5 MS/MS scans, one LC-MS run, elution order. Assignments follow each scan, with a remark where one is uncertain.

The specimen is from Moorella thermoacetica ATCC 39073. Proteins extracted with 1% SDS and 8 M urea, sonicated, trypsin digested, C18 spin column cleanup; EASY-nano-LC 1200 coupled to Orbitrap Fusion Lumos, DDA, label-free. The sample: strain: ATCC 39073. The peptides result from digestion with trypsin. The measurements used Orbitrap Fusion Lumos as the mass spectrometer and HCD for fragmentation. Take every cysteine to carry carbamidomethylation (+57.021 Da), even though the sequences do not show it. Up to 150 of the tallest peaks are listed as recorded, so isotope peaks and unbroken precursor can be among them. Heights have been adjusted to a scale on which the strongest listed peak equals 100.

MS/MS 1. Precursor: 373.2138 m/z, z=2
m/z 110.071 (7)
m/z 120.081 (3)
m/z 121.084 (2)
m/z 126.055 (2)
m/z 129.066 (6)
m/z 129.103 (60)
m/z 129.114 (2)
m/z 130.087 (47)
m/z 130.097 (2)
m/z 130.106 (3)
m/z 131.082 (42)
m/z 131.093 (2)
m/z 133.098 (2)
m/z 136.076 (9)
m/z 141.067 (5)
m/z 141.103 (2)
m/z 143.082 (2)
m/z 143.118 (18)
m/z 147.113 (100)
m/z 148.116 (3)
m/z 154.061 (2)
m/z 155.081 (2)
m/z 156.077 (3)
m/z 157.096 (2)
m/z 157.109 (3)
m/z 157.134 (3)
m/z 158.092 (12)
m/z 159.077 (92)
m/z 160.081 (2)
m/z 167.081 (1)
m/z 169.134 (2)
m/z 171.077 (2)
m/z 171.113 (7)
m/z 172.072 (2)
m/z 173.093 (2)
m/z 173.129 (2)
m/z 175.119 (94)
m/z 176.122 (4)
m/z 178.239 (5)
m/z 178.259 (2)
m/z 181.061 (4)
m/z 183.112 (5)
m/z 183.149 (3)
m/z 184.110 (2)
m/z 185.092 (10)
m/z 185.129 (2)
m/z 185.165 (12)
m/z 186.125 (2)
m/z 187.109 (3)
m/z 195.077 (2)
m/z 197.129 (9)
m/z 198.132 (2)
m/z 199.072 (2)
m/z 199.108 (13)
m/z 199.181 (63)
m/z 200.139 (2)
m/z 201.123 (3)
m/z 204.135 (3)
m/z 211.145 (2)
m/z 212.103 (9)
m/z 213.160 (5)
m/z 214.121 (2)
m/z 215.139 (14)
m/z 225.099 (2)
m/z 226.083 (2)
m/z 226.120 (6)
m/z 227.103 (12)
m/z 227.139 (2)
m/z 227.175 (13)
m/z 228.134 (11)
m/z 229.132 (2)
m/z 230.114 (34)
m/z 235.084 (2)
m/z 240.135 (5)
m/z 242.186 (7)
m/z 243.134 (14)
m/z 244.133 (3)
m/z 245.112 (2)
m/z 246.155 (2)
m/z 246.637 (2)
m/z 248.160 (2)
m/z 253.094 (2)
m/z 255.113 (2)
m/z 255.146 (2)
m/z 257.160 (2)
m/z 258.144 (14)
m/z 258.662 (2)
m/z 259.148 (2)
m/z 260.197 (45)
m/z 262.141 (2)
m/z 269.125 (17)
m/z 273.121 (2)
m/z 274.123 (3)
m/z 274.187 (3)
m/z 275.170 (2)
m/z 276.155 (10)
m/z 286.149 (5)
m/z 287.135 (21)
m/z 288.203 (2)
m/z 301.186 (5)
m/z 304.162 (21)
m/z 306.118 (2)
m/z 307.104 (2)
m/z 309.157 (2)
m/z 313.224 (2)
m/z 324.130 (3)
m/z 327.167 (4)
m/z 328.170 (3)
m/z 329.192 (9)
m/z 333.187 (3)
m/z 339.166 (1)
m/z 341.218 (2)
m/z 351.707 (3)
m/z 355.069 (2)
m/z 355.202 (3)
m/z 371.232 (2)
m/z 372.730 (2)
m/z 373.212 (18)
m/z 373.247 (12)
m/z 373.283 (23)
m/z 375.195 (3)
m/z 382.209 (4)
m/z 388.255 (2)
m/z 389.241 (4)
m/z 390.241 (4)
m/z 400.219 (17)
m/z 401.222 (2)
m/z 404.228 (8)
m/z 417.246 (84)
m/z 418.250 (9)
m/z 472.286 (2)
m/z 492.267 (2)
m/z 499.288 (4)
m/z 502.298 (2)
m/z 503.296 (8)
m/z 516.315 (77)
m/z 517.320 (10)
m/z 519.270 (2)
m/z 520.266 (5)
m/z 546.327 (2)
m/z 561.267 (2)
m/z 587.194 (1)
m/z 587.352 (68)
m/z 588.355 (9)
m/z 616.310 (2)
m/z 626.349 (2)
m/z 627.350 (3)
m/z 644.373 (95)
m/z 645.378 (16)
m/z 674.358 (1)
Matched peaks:
129.066  internal GA
129.114  R immonium
131.082  a2
141.067  b2-H2O
143.118  internal AV-CO
157.109  y1-H2O
158.092  y1-NH3
159.077  b2
160.081  b2 iso1
171.113  internal AV
175.119  y1
176.122  y1 iso1
185.165  internal VI-CO
212.103  b3-H2O
213.160  internal VI
215.139  internal IE-CO
228.134  internal GAV
230.114  b3
243.134  internal IE
258.662  y4++
286.149  y2-H2O
287.135  y2-NH3
304.162  y2
341.218  internal GAVI
373.212  prec++
400.219  y3-NH3
401.222  y3-NH3 iso1
417.246  y3
418.250  y3 iso1
499.288  y4-NH3
516.315  y4
517.320  y4 iso1
587.352  y5
588.355  y5 iso1
627.350  y6-NH3
644.373  y6
645.378  y6 iso1
Peptide call: TGAVIER - 0.95

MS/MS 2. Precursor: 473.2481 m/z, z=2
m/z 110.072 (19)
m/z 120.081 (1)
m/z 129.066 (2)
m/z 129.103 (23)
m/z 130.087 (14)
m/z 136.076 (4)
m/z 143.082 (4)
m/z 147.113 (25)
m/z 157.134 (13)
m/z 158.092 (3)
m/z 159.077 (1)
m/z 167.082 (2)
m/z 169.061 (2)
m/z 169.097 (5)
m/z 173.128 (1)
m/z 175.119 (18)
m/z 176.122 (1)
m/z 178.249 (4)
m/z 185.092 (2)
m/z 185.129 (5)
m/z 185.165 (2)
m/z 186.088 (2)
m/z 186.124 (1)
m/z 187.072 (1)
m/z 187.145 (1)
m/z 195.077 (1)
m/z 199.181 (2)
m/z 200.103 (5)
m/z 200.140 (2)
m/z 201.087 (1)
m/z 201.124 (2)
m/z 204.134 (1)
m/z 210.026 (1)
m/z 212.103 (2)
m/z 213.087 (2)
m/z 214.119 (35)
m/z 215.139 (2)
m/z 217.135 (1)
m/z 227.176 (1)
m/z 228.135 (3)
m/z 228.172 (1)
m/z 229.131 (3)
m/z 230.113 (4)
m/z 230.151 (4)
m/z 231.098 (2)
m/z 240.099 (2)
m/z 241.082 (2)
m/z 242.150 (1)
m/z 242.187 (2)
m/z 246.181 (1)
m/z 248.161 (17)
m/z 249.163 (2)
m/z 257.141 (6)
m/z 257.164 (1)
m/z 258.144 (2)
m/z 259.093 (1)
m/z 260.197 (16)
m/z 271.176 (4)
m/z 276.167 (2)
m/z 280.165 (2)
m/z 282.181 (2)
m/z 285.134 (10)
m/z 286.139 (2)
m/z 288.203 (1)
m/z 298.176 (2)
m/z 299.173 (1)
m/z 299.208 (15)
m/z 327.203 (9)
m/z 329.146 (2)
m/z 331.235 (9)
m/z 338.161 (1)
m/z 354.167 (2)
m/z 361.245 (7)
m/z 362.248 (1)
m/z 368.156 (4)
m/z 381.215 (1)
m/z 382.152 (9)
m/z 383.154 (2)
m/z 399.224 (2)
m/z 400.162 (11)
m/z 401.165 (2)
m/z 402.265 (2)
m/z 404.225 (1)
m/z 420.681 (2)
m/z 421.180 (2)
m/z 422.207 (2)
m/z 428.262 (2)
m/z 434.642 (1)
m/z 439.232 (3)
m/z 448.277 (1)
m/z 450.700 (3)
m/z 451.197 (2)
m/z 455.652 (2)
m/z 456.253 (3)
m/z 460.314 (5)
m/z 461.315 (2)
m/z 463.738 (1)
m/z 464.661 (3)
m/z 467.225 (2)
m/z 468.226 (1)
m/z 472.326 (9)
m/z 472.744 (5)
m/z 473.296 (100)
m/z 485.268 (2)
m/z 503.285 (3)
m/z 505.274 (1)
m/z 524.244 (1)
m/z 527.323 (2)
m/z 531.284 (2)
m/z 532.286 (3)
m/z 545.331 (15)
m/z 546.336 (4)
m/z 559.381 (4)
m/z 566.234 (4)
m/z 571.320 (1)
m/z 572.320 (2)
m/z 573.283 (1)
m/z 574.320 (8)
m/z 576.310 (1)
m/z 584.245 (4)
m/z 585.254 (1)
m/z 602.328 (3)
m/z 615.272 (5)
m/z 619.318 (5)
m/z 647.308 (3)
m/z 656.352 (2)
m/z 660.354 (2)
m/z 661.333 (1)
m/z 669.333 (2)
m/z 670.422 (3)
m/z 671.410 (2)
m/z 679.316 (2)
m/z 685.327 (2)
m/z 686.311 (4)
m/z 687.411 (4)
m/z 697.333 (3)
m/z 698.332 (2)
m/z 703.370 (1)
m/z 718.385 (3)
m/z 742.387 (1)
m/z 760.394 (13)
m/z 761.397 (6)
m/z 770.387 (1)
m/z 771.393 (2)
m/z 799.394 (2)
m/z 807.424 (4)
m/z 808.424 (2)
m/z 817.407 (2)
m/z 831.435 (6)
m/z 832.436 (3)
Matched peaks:
110.072  H immonium
120.081  F immonium
129.103  y1-H2O
130.087  y1-NH3
147.113  y1
230.151  y2-H2O
248.161  y2
249.163  y2 iso1
257.141  a2
258.144  a2 iso1
280.165  internal PSL-H2O
285.134  b2
286.139  b2 iso1
298.176  internal PSL
361.245  y3
362.248  y3 iso1
382.152  b3-H2O
383.154  b3-H2O iso1
399.224  internal PSLT
400.162  b3
401.165  b3 iso1
448.277  y4
463.738  prec-H2O++
472.744  prec++
527.323  y5-H2O
545.331  y5
546.336  y5 iso1
566.234  b5-H2O
584.245  b5
585.254  b5 iso1
660.354  y6
669.333  a6
679.316  b6-H2O
697.333  b6
698.332  b6 iso1
807.424  y7
808.424  y7 iso1
Peptide call: HFDPSLTK selected as M+1 - 0.80

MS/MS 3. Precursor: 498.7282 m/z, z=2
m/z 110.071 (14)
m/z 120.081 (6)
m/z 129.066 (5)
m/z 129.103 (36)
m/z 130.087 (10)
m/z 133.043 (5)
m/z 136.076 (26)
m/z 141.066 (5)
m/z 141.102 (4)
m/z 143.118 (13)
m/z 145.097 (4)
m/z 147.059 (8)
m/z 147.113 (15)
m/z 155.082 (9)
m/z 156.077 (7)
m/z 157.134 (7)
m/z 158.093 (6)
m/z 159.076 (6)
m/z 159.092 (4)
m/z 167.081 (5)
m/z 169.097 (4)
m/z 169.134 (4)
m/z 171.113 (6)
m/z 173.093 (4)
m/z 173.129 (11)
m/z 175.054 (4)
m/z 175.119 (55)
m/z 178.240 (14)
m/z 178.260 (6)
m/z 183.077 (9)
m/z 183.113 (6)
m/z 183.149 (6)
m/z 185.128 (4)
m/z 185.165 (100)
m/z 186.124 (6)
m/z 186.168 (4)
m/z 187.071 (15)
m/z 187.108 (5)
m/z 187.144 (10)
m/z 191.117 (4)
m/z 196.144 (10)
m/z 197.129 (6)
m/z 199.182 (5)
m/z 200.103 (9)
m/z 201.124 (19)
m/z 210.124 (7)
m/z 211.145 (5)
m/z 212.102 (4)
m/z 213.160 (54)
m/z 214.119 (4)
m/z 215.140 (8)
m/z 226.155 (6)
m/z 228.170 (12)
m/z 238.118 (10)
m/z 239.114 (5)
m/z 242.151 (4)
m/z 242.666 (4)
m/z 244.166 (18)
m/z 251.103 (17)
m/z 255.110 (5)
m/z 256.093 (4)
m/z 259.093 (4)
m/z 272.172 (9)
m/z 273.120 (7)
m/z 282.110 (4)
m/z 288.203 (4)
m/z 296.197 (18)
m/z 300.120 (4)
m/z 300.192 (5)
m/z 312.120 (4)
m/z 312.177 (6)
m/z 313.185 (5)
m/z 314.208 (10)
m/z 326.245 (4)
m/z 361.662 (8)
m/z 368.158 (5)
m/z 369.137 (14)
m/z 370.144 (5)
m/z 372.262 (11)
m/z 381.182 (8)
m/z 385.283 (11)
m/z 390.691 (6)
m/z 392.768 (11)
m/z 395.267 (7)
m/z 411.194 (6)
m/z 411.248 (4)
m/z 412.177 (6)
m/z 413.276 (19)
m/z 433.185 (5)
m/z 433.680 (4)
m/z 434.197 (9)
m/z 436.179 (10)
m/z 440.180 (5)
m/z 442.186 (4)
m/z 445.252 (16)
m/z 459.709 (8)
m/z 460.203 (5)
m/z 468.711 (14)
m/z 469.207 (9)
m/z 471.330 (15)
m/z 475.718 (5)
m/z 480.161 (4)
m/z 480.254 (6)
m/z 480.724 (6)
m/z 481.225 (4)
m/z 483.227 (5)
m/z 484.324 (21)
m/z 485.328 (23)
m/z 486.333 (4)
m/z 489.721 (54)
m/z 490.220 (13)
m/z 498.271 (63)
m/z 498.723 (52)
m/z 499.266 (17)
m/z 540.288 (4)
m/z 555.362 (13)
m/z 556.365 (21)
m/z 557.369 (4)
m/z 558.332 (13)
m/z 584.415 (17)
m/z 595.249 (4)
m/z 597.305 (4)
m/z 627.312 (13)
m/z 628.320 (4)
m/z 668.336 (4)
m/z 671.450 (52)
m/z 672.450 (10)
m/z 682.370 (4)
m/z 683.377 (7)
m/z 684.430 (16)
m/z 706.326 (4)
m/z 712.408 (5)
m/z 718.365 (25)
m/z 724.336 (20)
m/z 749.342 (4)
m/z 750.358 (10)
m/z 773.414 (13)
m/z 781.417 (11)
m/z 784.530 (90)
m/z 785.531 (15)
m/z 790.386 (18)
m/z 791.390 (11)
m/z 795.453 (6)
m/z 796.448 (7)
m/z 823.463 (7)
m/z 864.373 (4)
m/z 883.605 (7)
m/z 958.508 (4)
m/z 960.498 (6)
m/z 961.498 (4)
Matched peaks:
133.043  C(cam) immonium
136.076  Y immonium
158.093  y1-NH3
175.119  y1
251.103  a2
445.252  y4
489.721  prec-H2O++
490.220  prec-H2O++ iso1
558.332  y5
718.365  y6
Peptide call: DYCLGNVR - 0.60
Further peaks fit a co-eluting peptide: LVLSLVKPK, charge 2, m/z 498.85; its peaks: y1 147.113, b2 213.160, y2 244.166, b3 326.245, y3 372.262, b4 413.276, y4 471.330, y5 584.415, y6 671.450, y7 784.530

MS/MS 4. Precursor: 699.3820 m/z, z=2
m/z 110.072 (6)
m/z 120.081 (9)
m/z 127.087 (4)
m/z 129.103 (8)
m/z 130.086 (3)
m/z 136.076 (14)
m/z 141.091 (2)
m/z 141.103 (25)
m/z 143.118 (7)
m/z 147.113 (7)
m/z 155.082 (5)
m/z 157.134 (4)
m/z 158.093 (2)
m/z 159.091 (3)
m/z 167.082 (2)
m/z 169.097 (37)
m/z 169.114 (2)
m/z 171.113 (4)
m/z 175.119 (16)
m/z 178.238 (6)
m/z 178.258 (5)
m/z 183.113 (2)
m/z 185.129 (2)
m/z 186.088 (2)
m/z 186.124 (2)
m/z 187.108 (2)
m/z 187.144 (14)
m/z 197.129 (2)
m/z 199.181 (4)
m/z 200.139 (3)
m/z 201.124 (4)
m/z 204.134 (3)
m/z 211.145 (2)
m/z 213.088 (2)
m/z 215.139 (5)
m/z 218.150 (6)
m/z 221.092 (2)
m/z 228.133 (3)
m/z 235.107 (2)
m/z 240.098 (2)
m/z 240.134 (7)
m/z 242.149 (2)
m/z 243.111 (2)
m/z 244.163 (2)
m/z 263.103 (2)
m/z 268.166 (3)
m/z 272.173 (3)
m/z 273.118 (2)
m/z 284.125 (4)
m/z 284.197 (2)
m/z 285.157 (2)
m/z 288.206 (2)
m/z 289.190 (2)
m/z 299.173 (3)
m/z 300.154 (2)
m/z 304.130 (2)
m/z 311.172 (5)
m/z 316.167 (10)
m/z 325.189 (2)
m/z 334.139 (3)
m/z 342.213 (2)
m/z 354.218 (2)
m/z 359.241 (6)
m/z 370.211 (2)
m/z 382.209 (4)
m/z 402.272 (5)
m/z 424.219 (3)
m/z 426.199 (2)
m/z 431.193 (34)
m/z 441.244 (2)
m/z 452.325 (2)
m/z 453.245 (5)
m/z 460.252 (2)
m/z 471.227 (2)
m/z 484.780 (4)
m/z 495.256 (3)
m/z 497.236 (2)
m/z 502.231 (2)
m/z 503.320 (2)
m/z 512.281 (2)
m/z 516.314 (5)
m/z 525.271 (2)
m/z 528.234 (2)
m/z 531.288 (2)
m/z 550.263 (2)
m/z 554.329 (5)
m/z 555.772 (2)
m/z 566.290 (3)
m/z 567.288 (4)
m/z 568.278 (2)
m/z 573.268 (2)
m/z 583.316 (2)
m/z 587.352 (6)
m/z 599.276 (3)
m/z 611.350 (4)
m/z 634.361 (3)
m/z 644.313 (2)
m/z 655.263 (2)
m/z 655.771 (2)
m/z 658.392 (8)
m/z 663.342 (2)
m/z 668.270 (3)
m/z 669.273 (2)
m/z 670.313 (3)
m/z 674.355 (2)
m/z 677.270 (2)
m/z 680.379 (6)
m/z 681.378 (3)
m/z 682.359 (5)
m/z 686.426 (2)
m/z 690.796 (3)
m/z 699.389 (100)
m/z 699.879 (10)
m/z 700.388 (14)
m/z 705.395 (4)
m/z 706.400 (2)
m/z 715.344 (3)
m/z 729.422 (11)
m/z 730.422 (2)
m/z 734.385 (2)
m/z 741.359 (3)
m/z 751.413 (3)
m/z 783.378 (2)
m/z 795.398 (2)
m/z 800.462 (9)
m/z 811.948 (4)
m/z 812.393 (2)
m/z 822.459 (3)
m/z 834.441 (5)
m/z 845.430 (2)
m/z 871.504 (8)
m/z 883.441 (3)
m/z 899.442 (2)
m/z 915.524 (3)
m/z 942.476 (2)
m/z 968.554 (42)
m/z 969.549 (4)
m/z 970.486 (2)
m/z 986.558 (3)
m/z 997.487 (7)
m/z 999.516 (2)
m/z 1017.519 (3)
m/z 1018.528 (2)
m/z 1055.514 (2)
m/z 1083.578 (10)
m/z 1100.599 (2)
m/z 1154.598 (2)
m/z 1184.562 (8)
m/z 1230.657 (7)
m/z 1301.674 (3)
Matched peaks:
120.081  F immonium
127.087  a2
129.103  y1-H2O
130.086  y1-NH3
147.113  y1
155.082  b2
186.124  y2-H2O
187.108  y2-NH3
204.134  y2
268.166  b3
342.213  y4-H2O
554.329  y6
611.350  y7
699.389  prec++
1017.519  y10
1018.528  y10 iso1
Peptide call: GPILCFVGPPGVGK - 0.70
Further peaks fit a co-eluting peptide: KPLLYAATGANYEAMTALAK, charge 3, m/z 699.71; its peaks: y2 218.150, y4 402.272, b4 452.325, y5 503.320, y6 634.361, b6 686.426, y7 705.395, y8 834.441

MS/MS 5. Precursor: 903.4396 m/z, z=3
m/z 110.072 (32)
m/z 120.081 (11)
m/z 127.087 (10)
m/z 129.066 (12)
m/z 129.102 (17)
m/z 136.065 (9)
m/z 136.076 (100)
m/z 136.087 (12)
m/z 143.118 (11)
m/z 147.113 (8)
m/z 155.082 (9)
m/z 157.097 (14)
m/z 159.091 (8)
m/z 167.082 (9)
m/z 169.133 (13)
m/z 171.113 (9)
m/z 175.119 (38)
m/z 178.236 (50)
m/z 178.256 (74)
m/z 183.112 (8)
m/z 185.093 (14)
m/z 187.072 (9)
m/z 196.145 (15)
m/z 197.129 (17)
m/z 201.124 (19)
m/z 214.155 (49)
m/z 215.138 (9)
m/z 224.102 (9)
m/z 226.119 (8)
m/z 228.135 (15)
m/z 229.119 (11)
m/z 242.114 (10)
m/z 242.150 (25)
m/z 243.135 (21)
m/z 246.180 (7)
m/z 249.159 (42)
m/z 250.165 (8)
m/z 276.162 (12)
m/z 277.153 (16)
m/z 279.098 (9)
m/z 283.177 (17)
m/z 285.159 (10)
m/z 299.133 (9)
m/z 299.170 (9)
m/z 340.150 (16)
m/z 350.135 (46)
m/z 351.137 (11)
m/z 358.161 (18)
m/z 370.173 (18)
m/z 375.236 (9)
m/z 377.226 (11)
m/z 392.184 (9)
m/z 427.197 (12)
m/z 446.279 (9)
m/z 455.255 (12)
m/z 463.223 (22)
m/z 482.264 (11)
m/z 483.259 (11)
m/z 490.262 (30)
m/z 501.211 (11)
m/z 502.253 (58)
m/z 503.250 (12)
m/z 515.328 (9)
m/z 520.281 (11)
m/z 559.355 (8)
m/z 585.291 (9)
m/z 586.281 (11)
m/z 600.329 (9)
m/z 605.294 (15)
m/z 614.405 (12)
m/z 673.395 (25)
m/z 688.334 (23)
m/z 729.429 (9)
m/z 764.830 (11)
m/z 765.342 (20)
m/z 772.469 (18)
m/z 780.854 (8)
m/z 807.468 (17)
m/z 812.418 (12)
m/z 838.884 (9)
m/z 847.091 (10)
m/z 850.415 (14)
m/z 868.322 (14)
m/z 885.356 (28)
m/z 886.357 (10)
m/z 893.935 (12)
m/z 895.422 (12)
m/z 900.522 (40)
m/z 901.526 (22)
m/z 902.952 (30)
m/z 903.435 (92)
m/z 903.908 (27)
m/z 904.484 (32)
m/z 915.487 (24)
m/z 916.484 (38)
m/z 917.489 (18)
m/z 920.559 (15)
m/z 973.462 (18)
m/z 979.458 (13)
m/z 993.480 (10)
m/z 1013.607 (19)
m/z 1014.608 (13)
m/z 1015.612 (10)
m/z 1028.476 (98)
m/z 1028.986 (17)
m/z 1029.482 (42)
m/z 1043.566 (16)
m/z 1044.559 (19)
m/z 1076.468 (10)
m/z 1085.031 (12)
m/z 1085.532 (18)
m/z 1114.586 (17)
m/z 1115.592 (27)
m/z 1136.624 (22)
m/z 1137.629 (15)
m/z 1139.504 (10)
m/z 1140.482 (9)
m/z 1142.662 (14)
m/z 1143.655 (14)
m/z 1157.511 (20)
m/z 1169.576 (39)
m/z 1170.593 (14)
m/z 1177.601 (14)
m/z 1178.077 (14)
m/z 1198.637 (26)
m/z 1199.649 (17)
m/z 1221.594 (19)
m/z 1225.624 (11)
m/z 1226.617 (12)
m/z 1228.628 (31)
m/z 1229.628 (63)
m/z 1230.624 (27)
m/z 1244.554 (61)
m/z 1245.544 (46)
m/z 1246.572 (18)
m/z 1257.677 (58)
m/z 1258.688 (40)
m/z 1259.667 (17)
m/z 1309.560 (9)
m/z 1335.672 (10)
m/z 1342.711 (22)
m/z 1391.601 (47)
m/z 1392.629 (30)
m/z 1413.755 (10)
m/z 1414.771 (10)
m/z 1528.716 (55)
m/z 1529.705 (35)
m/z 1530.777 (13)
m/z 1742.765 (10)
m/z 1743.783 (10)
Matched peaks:
110.072  H immonium
120.081  F immonium
136.076  Y immonium
143.118  a2
171.113  b2
175.119  y1
224.102  internal GPS-H2O
242.114  internal GPS
299.133  internal GPSG
299.170  internal GQL
370.173  internal PSGQ
483.259  internal PSGQL
490.262  y4
501.211  internal HFSE
605.294  y5
764.830  y12++
1028.476  y8
1029.482  y8 iso1
1085.031  y18++
1085.532  y18++ iso1
1139.504  y9-H2O
1140.482  y9-NH3
1157.511  y9
1244.554  y10
1391.601  y11
Peptide call: IGPSGQLALETIHFSEPYYDEVSR - 0.90
Further peaks fit a co-eluting peptide: YLDGVDEIQVNLAVTR, charge 2, m/z 902.98; its peaks: b2 277.153, y3 375.236, b3 392.184, y5 559.355, y7 772.469, y9 1013.607, y10 1142.662, y11 1257.677